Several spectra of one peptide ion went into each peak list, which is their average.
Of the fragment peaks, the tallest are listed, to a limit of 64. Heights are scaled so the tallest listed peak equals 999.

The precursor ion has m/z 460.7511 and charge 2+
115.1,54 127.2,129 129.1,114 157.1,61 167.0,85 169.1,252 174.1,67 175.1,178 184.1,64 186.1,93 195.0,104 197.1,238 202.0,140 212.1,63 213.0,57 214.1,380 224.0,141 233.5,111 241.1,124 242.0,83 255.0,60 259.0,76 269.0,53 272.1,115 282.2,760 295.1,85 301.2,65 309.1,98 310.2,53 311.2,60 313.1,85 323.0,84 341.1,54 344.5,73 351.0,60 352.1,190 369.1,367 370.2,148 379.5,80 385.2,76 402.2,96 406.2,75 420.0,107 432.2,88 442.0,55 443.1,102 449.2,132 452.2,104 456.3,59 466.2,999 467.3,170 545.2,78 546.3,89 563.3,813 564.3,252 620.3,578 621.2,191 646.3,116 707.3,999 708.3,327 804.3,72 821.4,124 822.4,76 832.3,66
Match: VNSGPPPPR
ID confidence: very high
Other possibilities: none close
Modified residues: none; Bonds covered: 8 of 8
What each peak is: 157.1: y1-H2O | 175.1: y1 | 186.1: a2 | 197.1: b2-NH3 | 214.1: b2 | 233.5: y4++ | 255.0: y2-NH3 | 272.1: y2 | 282.2: y5++ | 301.2: b3 | 341.1: b4-NH3 | 352.1: y3-NH3 | 369.1: y3 | 449.2: y4-NH3 | 466.2: y4 | 467.3: y4 M+1 | 545.2: y5-H2O | 563.3: y5 | 564.3: y5 M+1 | 620.3: y6 | 621.2: y6 M+1 | 707.3: y7 | 708.3: y7 M+1 | 804.3: y8-NH3 | 821.4: y8 | 822.4: y8 M+1

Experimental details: The sample was taken from Zea mays. Ion dissociation was performed by HCD. Fragment tolerance: 0.5 m/z.